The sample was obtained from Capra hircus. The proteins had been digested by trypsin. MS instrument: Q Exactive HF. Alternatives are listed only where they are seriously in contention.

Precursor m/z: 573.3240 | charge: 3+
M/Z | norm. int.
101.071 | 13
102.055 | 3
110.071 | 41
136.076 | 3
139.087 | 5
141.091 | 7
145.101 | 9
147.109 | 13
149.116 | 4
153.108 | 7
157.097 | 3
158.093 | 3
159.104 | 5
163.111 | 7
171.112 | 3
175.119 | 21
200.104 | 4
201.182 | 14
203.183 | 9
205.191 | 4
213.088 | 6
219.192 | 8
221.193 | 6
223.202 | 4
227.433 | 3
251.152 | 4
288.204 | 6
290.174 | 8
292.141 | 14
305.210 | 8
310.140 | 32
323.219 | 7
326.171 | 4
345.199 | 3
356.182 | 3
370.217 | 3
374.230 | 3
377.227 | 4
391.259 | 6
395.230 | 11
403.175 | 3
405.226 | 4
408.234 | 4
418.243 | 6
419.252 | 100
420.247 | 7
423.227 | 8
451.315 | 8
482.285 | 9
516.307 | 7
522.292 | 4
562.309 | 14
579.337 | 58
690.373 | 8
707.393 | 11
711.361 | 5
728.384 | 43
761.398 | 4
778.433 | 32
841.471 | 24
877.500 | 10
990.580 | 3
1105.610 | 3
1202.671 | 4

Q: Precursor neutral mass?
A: The expression (m/z − 1.00728) × 3 evaluates to 1716.950 Da.

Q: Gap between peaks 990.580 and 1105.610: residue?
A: That is a gap of 115.030, so it matches aspartate (D) (residue mass 115.027).

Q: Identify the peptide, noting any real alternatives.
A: [iTRAQ8plex]-NPPDIVAQPGHIR [high, 99%]

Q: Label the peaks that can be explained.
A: 101.07 [imm Q], 110.07 [imm H], 158.09 [y1-NH3], 171.11 [internal VA], 175.12 [y1], 200.10 [internal AQ], 213.09 [internal PD], 251.15 [internal HI], 288.20 [y2], 290.17 [y5++], 292.14 [internal PGH], 305.21 [tag ion], 310.14 [internal PPD], 326.17 [internal PDI], 391.26 [a1], 405.23 [internal PGHI], 408.23 [y3-NH3], 419.25 [b1], 423.23 [internal PPDI], 482.29 [y4], 516.31 [b2], 522.29 [internal PPDIV], 562.31 [y5-NH3], 579.34 [y5], 690.37 [y6-NH3], 707.39 [y6], 711.36 [b4-NH3], 728.38 [b4], 761.40 [y7-NH3], 778.43 [y7], 841.47 [b5], 877.50 [y8], 990.58 [y9], 1105.61 [y10], 1202.67 [y11]